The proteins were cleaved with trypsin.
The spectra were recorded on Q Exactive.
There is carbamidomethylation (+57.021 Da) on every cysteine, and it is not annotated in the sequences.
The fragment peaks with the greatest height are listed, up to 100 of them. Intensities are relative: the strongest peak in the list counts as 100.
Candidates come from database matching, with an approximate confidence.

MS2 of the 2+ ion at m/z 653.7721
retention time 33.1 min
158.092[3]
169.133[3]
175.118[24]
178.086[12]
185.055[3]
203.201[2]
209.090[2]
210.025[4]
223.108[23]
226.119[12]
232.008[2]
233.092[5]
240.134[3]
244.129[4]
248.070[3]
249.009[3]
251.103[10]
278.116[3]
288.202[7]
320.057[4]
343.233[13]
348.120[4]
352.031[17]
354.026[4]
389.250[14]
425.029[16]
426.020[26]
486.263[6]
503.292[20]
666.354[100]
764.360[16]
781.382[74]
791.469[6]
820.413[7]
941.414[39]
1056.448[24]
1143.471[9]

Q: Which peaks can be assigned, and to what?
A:
* 666.35 = y5
* 781.38 = y6
* 941.41 = y7
* 1056.45 = y8
* 175.12 = y1
* 223.11 = a2
* 503.29 = y4
* 764.36 = y6-NH3
* 389.25 = y3
* 251.10 = b2
* 1143.47 = y9
* 288.20 = y2
* 486.26 = y4-NH3
* 233.09 = b2-H2O
* 348.12 = b3-H2O
* 158.09 = y1-NH3

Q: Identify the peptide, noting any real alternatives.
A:
#1 YSDCN[Deamidated]YNTIR (0.99)

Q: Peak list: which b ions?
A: b2.

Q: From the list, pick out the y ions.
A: y1, y2, y3, y4, y5, y6, y7, y8 and y9.

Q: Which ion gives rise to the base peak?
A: m/z 666.354 represents y5, namely the last 5 residues (YNTIR), charge 1+.

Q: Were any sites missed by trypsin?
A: The peptide contains none.